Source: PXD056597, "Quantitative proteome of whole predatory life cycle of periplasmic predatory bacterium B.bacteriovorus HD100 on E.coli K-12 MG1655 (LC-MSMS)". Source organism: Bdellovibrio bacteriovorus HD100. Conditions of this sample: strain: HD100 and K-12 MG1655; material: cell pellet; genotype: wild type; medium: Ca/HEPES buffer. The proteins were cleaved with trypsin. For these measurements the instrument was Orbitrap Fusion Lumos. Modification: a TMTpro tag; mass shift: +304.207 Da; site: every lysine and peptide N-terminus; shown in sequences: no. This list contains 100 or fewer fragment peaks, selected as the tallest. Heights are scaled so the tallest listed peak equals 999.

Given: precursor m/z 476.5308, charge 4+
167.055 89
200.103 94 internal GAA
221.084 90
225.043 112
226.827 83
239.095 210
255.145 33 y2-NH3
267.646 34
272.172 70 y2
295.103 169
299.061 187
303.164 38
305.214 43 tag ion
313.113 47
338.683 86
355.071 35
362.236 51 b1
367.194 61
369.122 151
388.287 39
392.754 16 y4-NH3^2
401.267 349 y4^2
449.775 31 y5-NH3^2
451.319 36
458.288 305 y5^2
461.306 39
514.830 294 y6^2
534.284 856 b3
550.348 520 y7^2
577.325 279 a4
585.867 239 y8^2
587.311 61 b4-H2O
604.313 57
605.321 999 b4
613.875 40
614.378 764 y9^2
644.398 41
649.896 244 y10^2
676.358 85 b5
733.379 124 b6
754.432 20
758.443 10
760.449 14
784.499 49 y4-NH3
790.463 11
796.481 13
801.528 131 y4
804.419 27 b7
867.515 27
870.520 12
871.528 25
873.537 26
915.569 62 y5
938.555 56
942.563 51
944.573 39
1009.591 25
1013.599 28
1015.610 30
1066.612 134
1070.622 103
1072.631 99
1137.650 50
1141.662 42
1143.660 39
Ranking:
1. GDGAAGAALNPKPR (almost certain, 99%)
Explained intensity: 70%
Bonds covered: 10 of 13
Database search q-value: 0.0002
Source protein: Cytochrome c domain-containing protein (Bd0284, Q6MR17)
Location: 95-108
Taxon: Bdellovibrio bacteriovorus
Precursor neutral mass: 1902.094 Da